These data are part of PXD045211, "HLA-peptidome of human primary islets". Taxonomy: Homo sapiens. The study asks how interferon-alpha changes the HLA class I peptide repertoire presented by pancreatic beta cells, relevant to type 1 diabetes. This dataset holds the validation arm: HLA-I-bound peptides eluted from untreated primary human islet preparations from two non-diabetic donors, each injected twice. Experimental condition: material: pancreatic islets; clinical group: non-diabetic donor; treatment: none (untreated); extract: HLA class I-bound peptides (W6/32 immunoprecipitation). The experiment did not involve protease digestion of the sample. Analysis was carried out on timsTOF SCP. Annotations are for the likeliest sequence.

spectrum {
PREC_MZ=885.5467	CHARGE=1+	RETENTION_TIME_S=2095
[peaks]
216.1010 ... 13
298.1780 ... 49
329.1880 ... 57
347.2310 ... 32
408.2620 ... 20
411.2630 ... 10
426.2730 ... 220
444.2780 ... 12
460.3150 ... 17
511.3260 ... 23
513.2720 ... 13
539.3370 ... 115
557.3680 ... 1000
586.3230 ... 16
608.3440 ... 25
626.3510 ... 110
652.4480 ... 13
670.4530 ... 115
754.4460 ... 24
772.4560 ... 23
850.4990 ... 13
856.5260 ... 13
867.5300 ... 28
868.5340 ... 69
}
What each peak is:
  347.2310 y3
  460.3150 y4
  557.3680 y5
  670.4530 y6
  216.1010 b2
  329.1880 b3
  539.3370 b5
  626.3510 b6
  754.4460 b7
  652.4480 y6-H2O
  608.3440 b6-H2O
  511.3260 a5
  867.5300 precursor-H2O
  868.5340 precursor-NH3
  298.1780 internal PLS
  411.2630 internal IPLS
  426.2730 internal PLSK
Proposed peptides:
1. SQIPLSKI, 99%
Modified residues: none | Formula: C40H72N10O12 | Error: +7.1 ppm | Matched intensity: 95% | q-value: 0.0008 | Stretches of unproven order: S1-Q2